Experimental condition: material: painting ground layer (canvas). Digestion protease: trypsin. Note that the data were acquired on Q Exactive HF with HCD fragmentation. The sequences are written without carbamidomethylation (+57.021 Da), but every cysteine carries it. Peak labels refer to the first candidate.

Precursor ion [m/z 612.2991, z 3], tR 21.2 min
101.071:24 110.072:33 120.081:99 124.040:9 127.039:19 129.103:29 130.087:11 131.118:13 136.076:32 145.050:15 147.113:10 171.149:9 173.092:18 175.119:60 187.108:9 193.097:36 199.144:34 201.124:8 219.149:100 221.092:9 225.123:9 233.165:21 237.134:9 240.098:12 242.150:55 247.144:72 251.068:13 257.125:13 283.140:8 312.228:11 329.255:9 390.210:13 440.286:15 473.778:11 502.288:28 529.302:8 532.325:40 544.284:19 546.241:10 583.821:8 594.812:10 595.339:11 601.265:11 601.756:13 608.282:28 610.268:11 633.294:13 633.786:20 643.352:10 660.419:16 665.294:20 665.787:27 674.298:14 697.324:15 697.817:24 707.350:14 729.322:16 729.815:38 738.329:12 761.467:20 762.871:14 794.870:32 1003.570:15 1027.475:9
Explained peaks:
y1+ 175.119
y3+ 390.210
y5+ 608.282
y6+ 707.350
y9++ 546.241
y10++ 610.268
y11++ 674.298
y12++ 738.329
y13++ 794.870
b2+ 247.144
y5-CH4SO+ 544.284
y6-CH4SO+ 643.352
y9-CH4SO+ 1027.475
y10-H2O++ 601.265
y10-NH3++ 601.756
y11-H2O++ 665.294
y11-NH3++ 665.787
y12-H2O++ 729.322
y12-NH3++ 729.815
y13-CH4SO++ 762.871
a2+ 219.149
int(HV) 237.134
int(LQ) 242.150
int(QQ) 257.125
imm. Q 101.071
imm. H 110.072
imm. F 120.081
Best candidate: VFLQQQCSHVAM(+15.99)SQR, 99%
PTMs: oxidation on M12
Chemical formula: C76H123N25O24S2
Monoisotopic mass: 1833.8614 Da
Precursor mass error: +7.6 ppm
Measured neutral mass: 1833.875 Da